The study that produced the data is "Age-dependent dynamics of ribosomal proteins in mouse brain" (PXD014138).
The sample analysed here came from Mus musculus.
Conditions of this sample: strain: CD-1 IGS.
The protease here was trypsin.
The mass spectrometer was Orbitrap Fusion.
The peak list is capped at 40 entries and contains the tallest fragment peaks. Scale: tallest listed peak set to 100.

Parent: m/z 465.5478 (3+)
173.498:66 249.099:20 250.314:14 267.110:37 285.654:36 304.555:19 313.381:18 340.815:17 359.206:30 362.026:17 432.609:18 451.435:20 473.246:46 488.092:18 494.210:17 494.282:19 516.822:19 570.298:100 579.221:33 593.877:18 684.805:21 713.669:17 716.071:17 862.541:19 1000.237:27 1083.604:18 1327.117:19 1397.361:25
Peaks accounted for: 249.099 b2-H2O, 267.110 b2, 285.654 y5^2, 359.206 y3, 473.246 y4, 570.298 y5, 579.221 b5-H2O
Plausible peptides:
1. EHQDSLDPNSPR: highly likely
Modifications: none
Precursor mass error: -0.5 ppm
Share of listed intensity explained: 41%
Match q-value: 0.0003
Source protein: Cytochrome P450 2F2 (Cyp2f2, P33267)
Position in protein: 251-262
Protein's organism: Mus musculus
Neutral mass: 1393.622 Da
Stretches of unproven order: E1-H2, Q3-D7, S10-R12